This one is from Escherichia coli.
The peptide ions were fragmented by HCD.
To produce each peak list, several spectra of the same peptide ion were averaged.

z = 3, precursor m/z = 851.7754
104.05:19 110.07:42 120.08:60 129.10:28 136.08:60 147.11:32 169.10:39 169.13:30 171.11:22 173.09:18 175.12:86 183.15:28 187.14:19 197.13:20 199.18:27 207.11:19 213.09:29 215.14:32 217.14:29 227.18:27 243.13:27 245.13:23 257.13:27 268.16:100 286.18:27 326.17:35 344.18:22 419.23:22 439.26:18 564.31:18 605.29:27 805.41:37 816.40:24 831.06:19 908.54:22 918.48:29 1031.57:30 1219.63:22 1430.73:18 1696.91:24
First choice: LMTLEDIVSGYSNVLISLADSQGK, 0.90
Monoisotopic mass: 2552.3044 Da; Protein: Sensor histidine kinase CusS (cusS, P77485); Protein positions: 73-96; Residues the ladder does not order: L1-M2, T3-V14, S17-L18, A19-D20, S21-G23
Peak labels:
- 147.11: y1 +K
- 419.23: y4 +SQG
- 605.29: y6 +AD
- 805.41: y8 +SL
- 918.48: y9 +I
- 1031.57: y10 +L
- 245.13: b2 +LM
- 129.10: y1-H2O
- 217.14: a2
- 326.17: internal-TLE-H2O
- 344.18: internal-TLE
- 104.05: imm(M)
- 136.08: imm(Y)